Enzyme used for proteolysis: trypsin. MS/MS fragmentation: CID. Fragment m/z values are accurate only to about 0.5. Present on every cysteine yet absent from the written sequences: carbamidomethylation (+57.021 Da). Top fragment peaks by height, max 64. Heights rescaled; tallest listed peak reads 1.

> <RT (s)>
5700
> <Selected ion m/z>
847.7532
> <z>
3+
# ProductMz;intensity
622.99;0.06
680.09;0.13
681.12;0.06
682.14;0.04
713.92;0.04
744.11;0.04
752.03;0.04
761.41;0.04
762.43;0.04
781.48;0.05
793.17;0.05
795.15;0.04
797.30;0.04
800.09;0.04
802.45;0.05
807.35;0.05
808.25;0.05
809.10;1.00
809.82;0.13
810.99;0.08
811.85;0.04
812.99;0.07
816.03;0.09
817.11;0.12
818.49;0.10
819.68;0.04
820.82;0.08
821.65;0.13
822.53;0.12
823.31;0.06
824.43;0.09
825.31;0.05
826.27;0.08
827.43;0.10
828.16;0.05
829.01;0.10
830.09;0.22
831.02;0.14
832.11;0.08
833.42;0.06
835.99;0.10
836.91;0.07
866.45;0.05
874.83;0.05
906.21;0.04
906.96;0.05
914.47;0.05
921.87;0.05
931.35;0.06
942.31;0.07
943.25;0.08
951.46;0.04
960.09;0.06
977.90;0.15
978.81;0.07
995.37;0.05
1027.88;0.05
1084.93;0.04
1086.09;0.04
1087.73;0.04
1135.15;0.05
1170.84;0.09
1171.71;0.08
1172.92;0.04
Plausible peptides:
- AEATDVANAVLDGSDAILLGAETFR with a sodium ion in place of a proton (+21.982 Da) (unlocalised): 0.40
- none of these: 0.60
Observed mass: 2540.238 Da
Assigned peaks:
m/z 680.09: y6
m/z 977.90: y19^2
m/z 1170.84: y23^2
m/z 818.49: b17^2
m/z 809.10: b17-18^2
m/z 681.12: y6 13C